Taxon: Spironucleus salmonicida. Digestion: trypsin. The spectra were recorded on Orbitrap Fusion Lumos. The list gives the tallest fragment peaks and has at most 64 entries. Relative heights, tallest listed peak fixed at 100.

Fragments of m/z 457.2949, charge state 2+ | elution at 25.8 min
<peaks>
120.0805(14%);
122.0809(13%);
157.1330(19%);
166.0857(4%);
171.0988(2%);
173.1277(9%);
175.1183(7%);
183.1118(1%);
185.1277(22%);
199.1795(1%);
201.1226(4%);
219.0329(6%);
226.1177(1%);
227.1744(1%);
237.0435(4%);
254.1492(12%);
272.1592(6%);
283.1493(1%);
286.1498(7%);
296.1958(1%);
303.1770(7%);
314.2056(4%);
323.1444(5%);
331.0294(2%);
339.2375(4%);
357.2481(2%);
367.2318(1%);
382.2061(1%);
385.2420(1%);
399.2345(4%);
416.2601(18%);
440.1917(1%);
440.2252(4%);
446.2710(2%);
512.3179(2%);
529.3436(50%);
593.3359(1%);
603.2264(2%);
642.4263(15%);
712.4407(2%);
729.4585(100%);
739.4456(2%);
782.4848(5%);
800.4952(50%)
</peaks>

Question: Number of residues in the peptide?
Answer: A total of 8 residues.

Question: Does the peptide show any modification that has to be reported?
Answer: No, none.

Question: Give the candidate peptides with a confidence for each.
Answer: {"IASILLQR": "secure"}

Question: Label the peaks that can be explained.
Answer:
* 729.4585 = y6
* 800.4952 = y7
* 529.3436 = y4
* 185.1277 = b2
* 157.1330 = a2
* 416.2601 = y3
* 642.4263 = y5
* 254.1492 = b3-H2O
* 173.1277 = internal SI-CO
* 175.1183 = y1
* 286.1498 = y2-NH3
* 303.1770 = y2
* 272.1592 = b3
* 782.4848 = y7-H2O
* 314.2056 = internal SIL
* 201.1226 = internal SI
* 399.2345 = y3-NH3
* 512.3179 = y4-NH3
* 357.2481 = a4
* 385.2420 = b4
* 296.1958 = internal SIL-H2O
* 367.2318 = b4-H2O
* 227.1744 = internal IL
* 183.1118 = internal SI-H2O
* 199.1795 = internal IL-CO

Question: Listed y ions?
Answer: y1, y2, y3, y4, y5, y6 and y7.